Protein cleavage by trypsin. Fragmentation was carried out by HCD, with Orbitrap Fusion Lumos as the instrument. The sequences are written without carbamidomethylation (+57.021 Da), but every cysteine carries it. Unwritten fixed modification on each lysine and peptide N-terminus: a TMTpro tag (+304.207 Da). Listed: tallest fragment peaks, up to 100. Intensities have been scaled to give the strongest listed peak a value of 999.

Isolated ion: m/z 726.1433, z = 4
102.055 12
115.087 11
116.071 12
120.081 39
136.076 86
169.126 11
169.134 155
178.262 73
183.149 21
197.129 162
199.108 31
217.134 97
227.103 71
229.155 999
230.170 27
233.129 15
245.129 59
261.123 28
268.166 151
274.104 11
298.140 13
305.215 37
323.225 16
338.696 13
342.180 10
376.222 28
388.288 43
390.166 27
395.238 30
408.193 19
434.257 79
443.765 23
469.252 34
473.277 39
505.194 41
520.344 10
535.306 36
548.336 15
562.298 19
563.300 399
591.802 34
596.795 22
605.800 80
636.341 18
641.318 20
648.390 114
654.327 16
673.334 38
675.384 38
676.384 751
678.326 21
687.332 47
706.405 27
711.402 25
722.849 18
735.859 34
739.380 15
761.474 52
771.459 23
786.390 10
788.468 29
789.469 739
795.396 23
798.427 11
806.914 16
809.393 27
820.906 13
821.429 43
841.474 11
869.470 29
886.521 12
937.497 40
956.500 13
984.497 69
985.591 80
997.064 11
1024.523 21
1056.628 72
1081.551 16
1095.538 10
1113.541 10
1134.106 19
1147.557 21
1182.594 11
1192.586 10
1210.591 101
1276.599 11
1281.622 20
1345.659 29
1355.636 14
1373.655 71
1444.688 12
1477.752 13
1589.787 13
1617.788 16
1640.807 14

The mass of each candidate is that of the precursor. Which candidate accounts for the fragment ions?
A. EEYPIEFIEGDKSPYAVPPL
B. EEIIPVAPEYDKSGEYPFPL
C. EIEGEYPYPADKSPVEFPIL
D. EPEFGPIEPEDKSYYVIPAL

Answer: B, EEIIPVAPEYDKSGEYPFPL.

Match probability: 0.99
Explained peaks: {"102.055": "E immonium", "120.081": "F immonium", "136.076": "Y immonium", "169.134": "internal PV-CO", "197.129": "internal PV", "199.108": "internal PE-CO", "217.134": "internal PF-CO", "227.103": "internal PE", "229.155": "y2", "233.129": "internal YP-CO", "245.129": "internal PF", "261.123": "internal YP", "268.166": "internal PVA", "274.104": "internal SGE", "298.140": "internal APE", "305.215": "tag ion", "342.180": "internal PFP", "376.222": "y3", "390.166": "internal PEY", "408.193": "internal YPF", "434.257": "b1", "473.277": "y4", "505.194": "internal PEYD", "520.344": "internal KS", "535.306": "a2", "548.336": "internal DK", "563.300": "b2", "636.341": "y5", "648.390": "a3", "676.384": "b3", "706.405": "internal KSGE", "711.402": "internal YDK", "761.474": "a4", "771.459": "b4-H2O", "789.469": "b4", "798.427": "internal YDKS", "886.521": "b5", "937.497": "internal PEYDK", "985.591": "b6", "997.064": "b12²⁺", "1024.523": "internal PEYDKS", "1056.628": "b7"}